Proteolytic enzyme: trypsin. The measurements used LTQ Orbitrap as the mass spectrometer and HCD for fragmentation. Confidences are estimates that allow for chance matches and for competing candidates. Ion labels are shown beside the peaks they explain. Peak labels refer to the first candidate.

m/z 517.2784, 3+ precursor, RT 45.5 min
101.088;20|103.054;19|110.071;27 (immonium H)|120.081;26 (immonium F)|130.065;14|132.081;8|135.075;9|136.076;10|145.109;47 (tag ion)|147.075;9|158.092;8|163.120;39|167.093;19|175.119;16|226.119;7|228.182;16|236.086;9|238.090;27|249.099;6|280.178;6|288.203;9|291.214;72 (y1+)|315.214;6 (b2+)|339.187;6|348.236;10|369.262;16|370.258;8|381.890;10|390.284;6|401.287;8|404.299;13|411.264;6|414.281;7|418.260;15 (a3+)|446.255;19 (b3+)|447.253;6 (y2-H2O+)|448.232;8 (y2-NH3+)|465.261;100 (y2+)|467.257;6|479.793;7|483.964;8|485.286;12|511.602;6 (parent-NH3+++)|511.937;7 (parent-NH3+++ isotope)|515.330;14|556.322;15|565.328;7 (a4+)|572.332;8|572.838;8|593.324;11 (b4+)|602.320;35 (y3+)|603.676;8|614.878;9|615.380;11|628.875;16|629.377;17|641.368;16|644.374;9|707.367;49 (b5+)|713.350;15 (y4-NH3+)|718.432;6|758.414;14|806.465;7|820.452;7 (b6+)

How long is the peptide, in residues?
It contains 10 residues.

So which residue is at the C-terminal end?
K (lysine).

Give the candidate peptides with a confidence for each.
1) [iTRAQ4plex]-LGMFNIQHC[Propionamide]K[iTRAQ4plex]	high, 90%